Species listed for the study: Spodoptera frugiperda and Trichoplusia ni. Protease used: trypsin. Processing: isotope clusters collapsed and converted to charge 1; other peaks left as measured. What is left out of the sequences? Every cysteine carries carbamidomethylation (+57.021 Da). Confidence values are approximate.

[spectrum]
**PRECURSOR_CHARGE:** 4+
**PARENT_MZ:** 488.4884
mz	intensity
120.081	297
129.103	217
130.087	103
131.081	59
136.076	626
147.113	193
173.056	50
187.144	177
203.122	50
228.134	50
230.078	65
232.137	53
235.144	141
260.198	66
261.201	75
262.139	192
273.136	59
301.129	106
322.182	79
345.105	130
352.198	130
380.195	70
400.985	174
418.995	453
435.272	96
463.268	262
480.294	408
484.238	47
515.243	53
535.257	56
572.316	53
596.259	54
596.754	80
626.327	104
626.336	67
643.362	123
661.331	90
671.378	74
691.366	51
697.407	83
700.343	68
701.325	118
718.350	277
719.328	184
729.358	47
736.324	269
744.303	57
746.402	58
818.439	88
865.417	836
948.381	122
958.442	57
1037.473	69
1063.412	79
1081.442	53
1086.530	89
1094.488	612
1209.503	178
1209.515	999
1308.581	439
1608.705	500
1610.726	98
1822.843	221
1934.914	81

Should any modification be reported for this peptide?
No, there is none to report.

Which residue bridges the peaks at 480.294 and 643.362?
The match is tyrosine (Y): gap 163.068, residue mass 163.063.

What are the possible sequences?
KTIHYVDGGDFGNREDK, firm, 99%

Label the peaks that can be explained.
120.081 -> F immonium, 129.103 -> y1-H2O, 130.087 -> y1-NH3, 136.076 -> Y immonium, 147.113 -> y1, 173.056 -> int. DG, 230.078 -> int. DGG, 232.137 -> b4-NH3++, 262.139 -> y2, 273.136 -> int. HY-CO, 301.129 -> int. HY, 322.182 -> b5++, 345.105 -> int. DGGD, 352.198 -> int. TIH, 463.268 -> b4-NH3, 480.294 -> b4, 484.238 -> parent-NH3++++, 535.257 -> b10-NH3++, 596.259 -> y11-H2O++, 596.754 -> y11-NH3++, 626.327 -> b5-NH3, 643.362 -> b5, 661.331 -> y5, 700.343 -> y6-H2O, 701.325 -> y6-NH3, 718.350 -> y6, 736.324 -> y13++, 865.417 -> y7, 1037.473 -> y9, 1086.530 -> b10, 1094.488 -> y10, 1209.515 -> y11, 1308.581 -> y12, 1608.705 -> y14, 1822.843 -> y16

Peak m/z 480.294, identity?
The annotation at m/z 480.294 is b4, which stands for the first 4 residues (KTIH), charge 1+.